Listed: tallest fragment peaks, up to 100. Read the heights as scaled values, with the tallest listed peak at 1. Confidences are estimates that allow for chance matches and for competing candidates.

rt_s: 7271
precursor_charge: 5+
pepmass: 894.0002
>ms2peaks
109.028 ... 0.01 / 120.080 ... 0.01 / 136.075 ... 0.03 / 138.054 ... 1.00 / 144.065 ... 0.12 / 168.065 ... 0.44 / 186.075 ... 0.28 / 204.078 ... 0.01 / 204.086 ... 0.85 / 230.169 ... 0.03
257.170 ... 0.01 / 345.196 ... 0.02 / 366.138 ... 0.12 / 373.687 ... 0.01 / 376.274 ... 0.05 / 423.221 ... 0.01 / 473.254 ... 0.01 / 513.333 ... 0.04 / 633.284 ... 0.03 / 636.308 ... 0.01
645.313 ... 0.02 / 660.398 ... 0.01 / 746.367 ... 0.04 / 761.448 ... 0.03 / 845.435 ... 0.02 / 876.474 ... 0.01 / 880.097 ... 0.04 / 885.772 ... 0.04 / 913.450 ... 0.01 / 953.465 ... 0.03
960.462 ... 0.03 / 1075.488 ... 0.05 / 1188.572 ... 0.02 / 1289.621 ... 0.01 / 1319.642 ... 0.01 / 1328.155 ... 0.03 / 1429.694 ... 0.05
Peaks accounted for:
- 120.08: immonium F
- 136.08: immonium Y
- 138.05: oxonium HexNAc fragment
- 144.07: oxonium HexNAc fragment
- 168.07: oxonium HexNAc-2H2O
- 186.08: oxonium HexNAc-H2O
- 204.09: oxonium HexNAc
- 230.17: cleaved tag
- 257.17: y(2)²⁺
- 345.20: b(1)
- 366.14: oxonium HexHexNAc
- 376.27: y(1)
- 473.25: b(2)
- 513.33: y(2)
- 633.28: b(3)
- 660.40: y(3)
- 746.37: b(4)
- 761.45: y(4)
- 845.44: b(5)
- 876.47: y(5)
- 885.77: Y0³⁺
- 953.47: Y1³⁺
- 960.46: b(6)
- 1075.49: b(7)
- 1188.57: b(8)
- 1289.62: b(9)
- 1328.16: Y0²⁺
- 1429.69: Y1²⁺
Matches:
* (tmt)-DQC(cam)IVDDITYNVNDTFHK(tmt) plus an N-glycan near 1810 Da; its composition is open, taking the precursor as the M+1 isotope peak: 0.90

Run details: The sample under study is from Mus musculus. Experimental condition: material: primary lung fibroblasts; tmt channels: control, hypoosmotic, hyperosmotic, low temperature, high temperature (duplicates) mixed in one run. Enzyme: trypsin. Fragment spectra were generated by HCD and measured on Q Exactive.